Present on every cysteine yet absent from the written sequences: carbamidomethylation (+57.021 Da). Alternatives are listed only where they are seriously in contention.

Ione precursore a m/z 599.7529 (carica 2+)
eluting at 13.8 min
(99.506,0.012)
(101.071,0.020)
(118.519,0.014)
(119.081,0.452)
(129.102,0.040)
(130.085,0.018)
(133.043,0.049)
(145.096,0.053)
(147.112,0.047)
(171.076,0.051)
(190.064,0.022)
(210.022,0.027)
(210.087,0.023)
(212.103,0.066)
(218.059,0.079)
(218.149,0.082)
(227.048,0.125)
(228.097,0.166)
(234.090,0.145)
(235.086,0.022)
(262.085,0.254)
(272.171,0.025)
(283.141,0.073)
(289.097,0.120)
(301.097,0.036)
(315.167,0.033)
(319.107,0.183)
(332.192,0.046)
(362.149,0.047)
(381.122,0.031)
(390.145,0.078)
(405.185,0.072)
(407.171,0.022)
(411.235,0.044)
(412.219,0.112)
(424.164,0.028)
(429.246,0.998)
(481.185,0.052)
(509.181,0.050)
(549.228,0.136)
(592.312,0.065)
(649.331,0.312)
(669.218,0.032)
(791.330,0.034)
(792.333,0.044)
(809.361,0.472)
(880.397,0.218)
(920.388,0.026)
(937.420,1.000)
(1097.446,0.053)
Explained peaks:
147.112,y1 +K
218.149,y2 +A
332.192,y3 +N
429.246,y4 +P
592.312,y5 +Y
649.331,y6 +G
809.361,y7 +C
405.185,y7²⁺
880.397,y8 +A
937.420,y9 +G
1097.446,y10 +C
549.228,y10²⁺
262.085,b2 +TC
319.107,b3 +G
390.145,b4 +A
129.102,y1-H2O
130.085,y1-NH3
315.167,y3-NH3
411.235,y4-H2O
412.219,y4-NH3
792.333,y7-NH3
920.388,y9-NH3
301.097,b3-H2O
234.090,a2
362.149,a4
190.064,internal CG-CO
212.103,internal PN
218.059,internal CG
283.141,internal PNA
289.097,internal CGA
381.122,internal CGY
133.043,Imm-C(cam)
Top candidate: TCGACGYPNAK
Confidence: 99%
Alternative assignments: nothing close
Elemental formula: C48H75N15O17S2 | Calculated monoisotopic mass: 1197.4907 Da | Taxon: Toxoplasma gondii | Observed mass: 1197.491 Da

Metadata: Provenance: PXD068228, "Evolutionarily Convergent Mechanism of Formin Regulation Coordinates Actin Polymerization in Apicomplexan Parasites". Sample: Toxoplasma gondii ME49. Sample details: strain: ME49; extract: in-gel tryptic digest. Proteins were subjected to digestion with trypsin. The mass spectrometer used for acquisition was Orbitrap Eclipse.